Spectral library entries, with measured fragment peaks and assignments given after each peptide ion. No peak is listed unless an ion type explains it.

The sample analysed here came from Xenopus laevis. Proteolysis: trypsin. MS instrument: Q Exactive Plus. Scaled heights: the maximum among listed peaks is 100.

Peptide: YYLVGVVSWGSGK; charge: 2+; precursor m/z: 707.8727
129.102	28.26% [y1-H2O+]
136.075	82.30% [Y immonium]
147.112	2.38% [y1+]
159.091	30.32% [W immonium]
185.165	12.37% [internal LV-CO]
204.133	4.94% [y2+]
213.159	3.01% [internal LV]
249.159	5.26% [internal YL-CO]
256.165	5.54% [internal VGV]
277.153	7.02% [internal YL]
291.165	6.35% [y3+]
299.138	100.00% [a2+]
327.133	87.77% [b2+]
343.197	2.43% [internal GVVS]
348.186	22.16% [y4+]
440.217	22.97% [b3+]
534.264	19.89% [y5+]
621.298	29.30% [y6+]
720.366	27.95% [y7+]
819.432	7.36% [y8+]
876.455	52.52% [y9+]
975.526	27.88% [y10+]
1088.609	16.37% [y11+]
Conf.: 0.99

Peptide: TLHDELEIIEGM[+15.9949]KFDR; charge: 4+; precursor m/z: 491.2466
175.119	56.84% [y1+]
187.144	16.22% [a2+]
197.128	21.23% [b2-H2O+]
199.180	51.90% [internal II-CO]
215.139	63.28% [b2+]
227.175	17.58% [internal II]
243.134	38.60% [internal EL]
251.150	9.56% [internal LH]
253.093	35.23% [internal HD]
290.146	12.72% [y2+]
298.638	10.56% [b5++]
352.197	29.64% [b3+]
353.186	30.10% [y6-CH4SO++]
364.124	11.12% [internal HDE-H2O]
382.135	31.03% [internal HDE]
385.186	35.38% [y6++]
417.707	41.80% [y7-CH4SO++]
437.213	37.28% [y3+]
440.701	52.05% [y7-H2O++]
449.708	58.54% [y7++]
467.225	46.80% [b4+]
474.250	59.08% [y8-CH4SO++]
495.219	17.21% [internal LHDE]
506.250	86.43% [y8++]
530.794	20.08% [y9-CH4SO++]
562.792	28.03% [y9++]
565.309	34.74% [y4+]
568.270	15.36% [a5+]
578.257	21.29% [b5-H2O+]
596.265	100.00% [b5+]
618.304	15.42% [y10-H2O++]
627.316	20.42% [y10++]
648.345	8.77% [y5-CH4SO+]
681.356	8.90% [a6+]
691.344	14.58% [b6-H2O+]
705.368	55.37% [y6-CH4SO+]
709.352	52.05% [b6+]
769.365	46.22% [y6+]
820.387	10.71% [b7-H2O+]
834.410	62.11% [y7-CH4SO+]
838.392	54.35% [b7+]
898.406	60.01% [y7+]
947.495	12.94% [y8-CH4SO+]
951.484	8.83% [b8+]
1011.495	15.21% [y8+]
Conf.: 0.99

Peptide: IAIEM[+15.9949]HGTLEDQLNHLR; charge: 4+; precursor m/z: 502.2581
157.133	100.00% [a2+]
158.093	4.73% [y1-NH3+]
175.118	49.80% [y1+]
185.128	52.93% [b2+]
195.087	4.66% [internal HG]
197.129	7.84% [internal TL-H2O]
213.133	4.53% [y3++]
215.139	24.40% [internal TL]
243.134	16.52% [internal IE]
270.154	6.72% [y4++]
288.203	25.78% [y2+]
382.214	21.51% [y6-NH3++]
425.264	27.91% [y3+]
448.241	5.10% [y7++]
478.249	7.02% [y12+++]
539.305	69.29% [y4+]
635.360	5.59% [y5-NH3+]
648.334	8.89% [y11++]
652.388	30.59% [y5+]
708.359	5.41% [y12-NH3++]
716.868	16.88% [y12++]
763.420	15.84% [y6-NH3+]
780.445	18.29% [y6+]
1024.516	9.51% [y8+]
1295.668	8.61% [y11+]
Conf.: 0.99

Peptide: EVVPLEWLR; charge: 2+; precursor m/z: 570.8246
86.097	26.07% [L/I immonium]
175.118	7.34% [y1+]
201.123	54.05% [a2+]
211.107	6.80% [b2-H2O+]
229.118	59.47% [b2+]
407.236	47.09% [y6++]
474.280	20.80% [y3+]
603.321	23.82% [y4+]
716.411	22.33% [y5+]
813.460	100.00% [y6+]
912.523	9.88% [y7+]
Conf.: 0.99